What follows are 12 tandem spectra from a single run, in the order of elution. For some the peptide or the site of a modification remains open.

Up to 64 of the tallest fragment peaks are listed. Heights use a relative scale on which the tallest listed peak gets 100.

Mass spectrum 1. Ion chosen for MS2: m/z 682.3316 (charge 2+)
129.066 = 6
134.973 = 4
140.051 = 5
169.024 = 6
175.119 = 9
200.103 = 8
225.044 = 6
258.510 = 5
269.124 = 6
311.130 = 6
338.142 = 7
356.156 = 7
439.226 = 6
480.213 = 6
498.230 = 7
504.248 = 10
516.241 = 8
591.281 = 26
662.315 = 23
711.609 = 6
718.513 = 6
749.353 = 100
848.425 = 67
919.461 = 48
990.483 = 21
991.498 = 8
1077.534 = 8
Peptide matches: {"GAASSAAVSASGSANR": "99%"}
Peak assignments: b2 129.07, y1 175.12, b3 200.10, b4-H2O 269.12, b5-H2O 356.16, b7-H2O 498.23, y5 504.25, b7 516.24, y6 591.28, y7 662.32, y8 749.35, y9 848.43, y10 919.46, y11 990.48, y12 1077.53

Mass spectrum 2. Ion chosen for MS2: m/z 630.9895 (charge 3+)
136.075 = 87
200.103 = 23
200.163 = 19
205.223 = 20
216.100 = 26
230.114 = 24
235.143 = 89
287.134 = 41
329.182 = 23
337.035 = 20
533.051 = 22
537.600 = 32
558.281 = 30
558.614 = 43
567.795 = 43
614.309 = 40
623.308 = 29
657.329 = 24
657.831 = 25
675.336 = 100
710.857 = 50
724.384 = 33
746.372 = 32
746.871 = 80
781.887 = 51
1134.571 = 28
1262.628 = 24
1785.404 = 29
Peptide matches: {"ISQAAASQGPQQHAAAQAR": "90%"}
Peak assignments: int. AAS 230.11, int. SQA 287.13, b3 329.18, y11 2+ 567.80, y12-NH3 2+ 623.31, y13 2+ 675.34, y14 2+ 710.86, y7 724.38, y15 2+ 746.37, y16 2+ 781.89, y11 1134.57, y12 1262.63

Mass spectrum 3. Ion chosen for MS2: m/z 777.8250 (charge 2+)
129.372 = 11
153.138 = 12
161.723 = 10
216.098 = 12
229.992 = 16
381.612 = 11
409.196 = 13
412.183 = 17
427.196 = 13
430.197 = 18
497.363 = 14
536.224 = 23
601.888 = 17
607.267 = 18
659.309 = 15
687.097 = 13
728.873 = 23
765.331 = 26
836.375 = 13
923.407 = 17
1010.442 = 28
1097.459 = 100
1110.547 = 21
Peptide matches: {"EDGGVSSSASAASNC[+57.0215]R": "90%"}
Peak assignments: y4 536.22, y5 607.27, y7 765.33, y8 836.38, y9 923.41, y10 1010.44, y11 1097.46

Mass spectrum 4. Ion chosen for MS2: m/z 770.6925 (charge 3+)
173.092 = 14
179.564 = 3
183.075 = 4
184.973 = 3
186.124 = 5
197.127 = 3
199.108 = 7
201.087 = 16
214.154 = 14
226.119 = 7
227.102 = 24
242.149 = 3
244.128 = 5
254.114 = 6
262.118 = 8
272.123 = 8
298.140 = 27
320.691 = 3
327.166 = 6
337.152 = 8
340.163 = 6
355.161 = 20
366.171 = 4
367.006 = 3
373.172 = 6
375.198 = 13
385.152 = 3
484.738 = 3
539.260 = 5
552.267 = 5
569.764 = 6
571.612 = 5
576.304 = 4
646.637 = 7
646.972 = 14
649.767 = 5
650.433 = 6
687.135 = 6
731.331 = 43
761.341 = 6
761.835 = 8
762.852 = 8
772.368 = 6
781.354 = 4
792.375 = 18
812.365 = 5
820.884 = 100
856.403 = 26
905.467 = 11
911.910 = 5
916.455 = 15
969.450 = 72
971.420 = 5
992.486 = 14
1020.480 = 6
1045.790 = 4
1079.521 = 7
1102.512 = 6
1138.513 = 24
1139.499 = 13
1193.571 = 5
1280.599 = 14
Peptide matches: {"EAATPEAPGGQQAGEGKPSGDAER": "90%"}
Peak assignments: a2 173.09, b2-H2O 183.08, int. GK 186.12, int. TP 199.11, b2 201.09, int. APG 226.12, int. PE 227.10, a3 244.13, b3-H2O 254.11, b3 272.12, int. PEA 298.14, int. PGGQ 340.16, b4-H2O 355.16, y7 2+ 366.17, b4 373.17, y3 375.20, int. PGGQQA 539.26, y7 731.33, y17-NH3 2+ 812.37, y17 2+ 820.88, y18 2+ 856.40, y9 916.46, y20 2+ 969.45, y11 1102.51

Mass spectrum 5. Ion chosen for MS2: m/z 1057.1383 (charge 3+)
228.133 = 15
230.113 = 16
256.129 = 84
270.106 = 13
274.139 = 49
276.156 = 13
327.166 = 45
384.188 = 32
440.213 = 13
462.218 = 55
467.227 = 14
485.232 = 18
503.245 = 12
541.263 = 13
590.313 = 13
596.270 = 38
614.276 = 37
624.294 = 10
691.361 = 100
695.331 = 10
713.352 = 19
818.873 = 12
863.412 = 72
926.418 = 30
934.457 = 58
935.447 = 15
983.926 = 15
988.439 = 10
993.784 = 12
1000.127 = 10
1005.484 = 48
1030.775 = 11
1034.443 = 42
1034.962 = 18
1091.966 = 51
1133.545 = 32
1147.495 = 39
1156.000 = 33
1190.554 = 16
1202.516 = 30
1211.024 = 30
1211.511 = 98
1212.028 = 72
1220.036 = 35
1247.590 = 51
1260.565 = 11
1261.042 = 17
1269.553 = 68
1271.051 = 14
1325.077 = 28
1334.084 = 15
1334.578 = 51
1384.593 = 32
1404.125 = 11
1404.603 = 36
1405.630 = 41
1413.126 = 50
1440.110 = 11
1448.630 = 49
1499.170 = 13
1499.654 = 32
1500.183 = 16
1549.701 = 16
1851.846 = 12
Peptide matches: {"TATAGTEVQQDTDTNSGSGTGGGAAAGDTKGEEK": "99%"}
Peak assignments: int. VQ 228.13, int. TAG 230.11, b3-H2O 256.13, b3 274.14, y2 276.16, b4-H2O 327.17, b5-H2O 384.19, y4 462.22, b6-H2O 485.23, b6 503.25, y5 590.31, b7-H2O 614.28, y14 2+ 624.29, y6 691.36, b8-H2O 713.35, y19 2+ 818.87, y8 863.41, y21 2+ 926.42, y9 934.46, y22 2+ 983.93, y10-NH3 988.44, y10 1005.48, y23 2+ 1034.44, y24 2+ 1091.97, y12 1133.55, y25-NH3 2+ 1147.50, y25 2+ 1156.00, y13 1190.55, y26-H2O 2+ 1211.02, y26-NH3 2+ 1211.51, y26 2+ 1220.04, y14 1247.59, y27-H2O 2+ 1260.57, y27-NH3 2+ 1261.04, y27 2+ 1269.55, y28-H2O 2+ 1325.08, y28 2+ 1334.08, y29 2+ 1384.59, y30-H2O 2+ 1404.13, y30-NH3 2+ 1404.60, y16 1405.63, y30 2+ 1413.13, y31-NH3 2+ 1440.11, y31 2+ 1448.63, y32 2+ 1499.17, y18 1549.70, y21 1851.85

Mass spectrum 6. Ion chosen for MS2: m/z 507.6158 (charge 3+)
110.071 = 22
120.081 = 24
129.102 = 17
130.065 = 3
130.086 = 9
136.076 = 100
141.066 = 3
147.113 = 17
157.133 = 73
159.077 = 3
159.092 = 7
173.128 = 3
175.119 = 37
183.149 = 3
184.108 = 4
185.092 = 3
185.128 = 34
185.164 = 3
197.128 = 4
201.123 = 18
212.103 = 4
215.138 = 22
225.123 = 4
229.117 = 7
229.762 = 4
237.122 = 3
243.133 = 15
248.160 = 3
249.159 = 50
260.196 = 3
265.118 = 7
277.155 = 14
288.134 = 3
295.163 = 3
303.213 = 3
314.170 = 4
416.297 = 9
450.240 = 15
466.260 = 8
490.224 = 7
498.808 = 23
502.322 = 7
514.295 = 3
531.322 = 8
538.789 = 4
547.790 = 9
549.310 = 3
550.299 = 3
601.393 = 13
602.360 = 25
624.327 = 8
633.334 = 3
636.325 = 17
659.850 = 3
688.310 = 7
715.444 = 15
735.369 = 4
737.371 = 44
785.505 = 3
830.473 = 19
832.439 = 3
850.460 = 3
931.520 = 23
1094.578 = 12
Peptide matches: {"ALELYTDIADIKR": "99%"}
Peak assignments: imm. Y 136.08, a2 157.13, y1 175.12, b2 185.13, int. DI-CO 201.12, int. LE-CO 215.14, int. LE-H2O 225.12, int. DI 229.12, int. YT-CO 237.12, int. LE 243.13, int. LY-CO 249.16, int. YT 265.12, int. LY 277.16, y2 303.21, b3 314.17, y3 416.30, y8 2+ 466.26, y4-NH3 514.30, y4 531.32, y9-H2O 2+ 538.79, y9 2+ 547.79, y5 602.36, y11-H2O 2+ 659.85, y6 715.44, y7 830.47, y8 931.52, y9 1094.58

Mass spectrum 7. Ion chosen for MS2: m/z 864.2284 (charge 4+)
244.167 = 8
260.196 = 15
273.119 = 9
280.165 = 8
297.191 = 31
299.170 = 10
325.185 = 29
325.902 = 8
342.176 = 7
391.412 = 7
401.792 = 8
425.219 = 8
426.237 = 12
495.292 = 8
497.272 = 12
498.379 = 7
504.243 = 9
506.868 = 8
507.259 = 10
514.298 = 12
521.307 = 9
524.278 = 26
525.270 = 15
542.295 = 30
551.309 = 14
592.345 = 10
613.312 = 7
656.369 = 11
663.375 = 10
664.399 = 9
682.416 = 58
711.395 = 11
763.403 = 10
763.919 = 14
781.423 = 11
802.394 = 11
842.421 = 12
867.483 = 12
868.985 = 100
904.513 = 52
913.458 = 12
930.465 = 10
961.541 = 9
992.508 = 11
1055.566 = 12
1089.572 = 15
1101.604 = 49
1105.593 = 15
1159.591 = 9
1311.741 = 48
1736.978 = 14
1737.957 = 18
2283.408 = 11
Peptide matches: {"GVSQGLPGGLPVAATNNLAPLSQPLPHNAPPVEIK": "90%"}
Peak assignments: y2 260.20, int. SQG 273.12, int. QGL 299.17, int. GLPG 325.19, int. NNL 342.18, int. PLSQ 426.24, a6 514.30, int. PGGLPV 521.31, b6-H2O 524.28, b6-NH3 525.27, b6 542.30, y10 2+ 551.31, y12 2+ 656.37, y6-H2O 664.40, y6 682.42, y13-H2O 2+ 711.40, y14 2+ 763.92, y8 867.48, y16 2+ 868.99, y17 2+ 904.51, y10 1101.60, y12 1311.74, y16 1736.98

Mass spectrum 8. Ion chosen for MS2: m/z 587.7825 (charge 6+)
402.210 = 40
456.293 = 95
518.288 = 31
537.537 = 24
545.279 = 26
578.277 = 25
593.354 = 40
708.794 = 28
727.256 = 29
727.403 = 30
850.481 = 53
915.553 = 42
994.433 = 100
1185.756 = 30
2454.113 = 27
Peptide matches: {"VGHHSTSDDSFQYRPSGELEAWGQSGIHPIAR": "60%"}
Peak assignments: y4 456.29, y10 2+ 518.29, int. QYRP 545.28, y5 593.35, y8 850.48, b18 2+ 994.43

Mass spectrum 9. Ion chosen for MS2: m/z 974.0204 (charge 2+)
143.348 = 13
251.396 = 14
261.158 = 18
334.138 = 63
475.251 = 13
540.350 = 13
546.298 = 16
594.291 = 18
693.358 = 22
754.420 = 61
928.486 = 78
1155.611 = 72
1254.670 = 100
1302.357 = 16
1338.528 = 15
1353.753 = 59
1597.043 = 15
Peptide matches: {"FADFLVVNLSSPNTPGLR": "90%"}
Peak assignments: int. FL 261.16, b3 334.14, int. DFLV 475.25, b5 594.29, b6 693.36, y7 754.42, y9 928.49, y11 1155.61, y12 1254.67, y13 1353.75

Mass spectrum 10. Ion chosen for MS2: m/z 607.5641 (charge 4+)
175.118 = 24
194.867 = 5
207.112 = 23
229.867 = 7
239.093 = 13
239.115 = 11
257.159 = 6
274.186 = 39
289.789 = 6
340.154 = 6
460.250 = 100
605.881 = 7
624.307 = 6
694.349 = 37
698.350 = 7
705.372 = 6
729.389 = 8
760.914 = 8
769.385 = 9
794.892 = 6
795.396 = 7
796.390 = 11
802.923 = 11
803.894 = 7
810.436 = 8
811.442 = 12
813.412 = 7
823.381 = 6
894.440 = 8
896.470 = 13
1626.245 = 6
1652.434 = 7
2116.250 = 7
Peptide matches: {"VPHTVDEEALRPIFESFGEVR": "90%"}
Peak assignments: y1 175.12, int. HT 239.12, y2-NH3 257.16, y2 274.19, y4 460.25, y6 694.35, b13 2+ 729.39, y13 2+ 760.91, b14 2+ 802.92, y7 823.38

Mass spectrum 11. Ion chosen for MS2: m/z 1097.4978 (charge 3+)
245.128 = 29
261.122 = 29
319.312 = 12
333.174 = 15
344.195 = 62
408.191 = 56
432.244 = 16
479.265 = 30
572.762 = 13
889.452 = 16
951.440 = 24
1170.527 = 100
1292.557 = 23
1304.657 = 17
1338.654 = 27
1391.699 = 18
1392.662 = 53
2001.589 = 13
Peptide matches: {"YPFVSIEDPFDQDDFHSYAQLTNEVGEK": "90%"}
Peak assignments: int. PF 245.13, b2 261.12, y3 333.17, int. PFV 344.20, b3 408.19, y4 432.24, y8 889.45, b8 951.44, y20 2+ 1170.53, y22 2+ 1292.56, y12 1338.65

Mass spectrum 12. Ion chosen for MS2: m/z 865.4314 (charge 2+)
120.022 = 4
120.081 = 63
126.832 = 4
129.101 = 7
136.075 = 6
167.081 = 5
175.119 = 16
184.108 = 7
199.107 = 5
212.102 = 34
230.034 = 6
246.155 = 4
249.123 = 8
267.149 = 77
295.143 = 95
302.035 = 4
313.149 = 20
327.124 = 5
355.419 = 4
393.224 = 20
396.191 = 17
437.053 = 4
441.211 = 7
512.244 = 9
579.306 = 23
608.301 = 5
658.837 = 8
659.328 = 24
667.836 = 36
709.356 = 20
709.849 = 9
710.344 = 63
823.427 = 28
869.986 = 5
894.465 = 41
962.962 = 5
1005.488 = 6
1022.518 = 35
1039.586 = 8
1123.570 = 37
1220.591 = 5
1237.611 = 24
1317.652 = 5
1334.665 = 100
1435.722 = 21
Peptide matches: {"FFTPNTQAIMWFAR": "99%"}
Peak assignments: imm. F 120.08, y1 175.12, int. PN-CO 184.11, int. TP 199.11, int. PN 212.10, y2 246.16, int. FT 249.12, a2 267.15, b2 295.14, int. TPN 313.15, y3 393.22, b3 396.19, int. PNTQ 441.21, int. PNTQA 512.24, y4 579.31, y11-H2O 2+ 658.84, y11-NH3 2+ 659.33, y11 2+ 667.84, y12-H2O 2+ 709.36, y12-NH3 2+ 709.85, y5 710.34, y6 823.43, y7 894.47, y8-NH3 1005.49, y8 1022.52, y9 1123.57, y10-NH3 1220.59, y10 1237.61, y11 1334.67, y12 1435.72

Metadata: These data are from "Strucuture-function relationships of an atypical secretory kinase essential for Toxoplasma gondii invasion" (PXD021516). Taxonomy: Toxoplasma gondii GT1. Toxoplasma gondii tachyzoites with the rhoptry kinase RON13 knocked down were compared with parental parasites. RON4 was immunoprecipitated and analysed by mass spectrometry to study the RON complex. The study aims to show how RON13 affects phosphorylation and invasion. The proteins had been digested by trypsin. Spectra were acquired on Q Exactive Plus.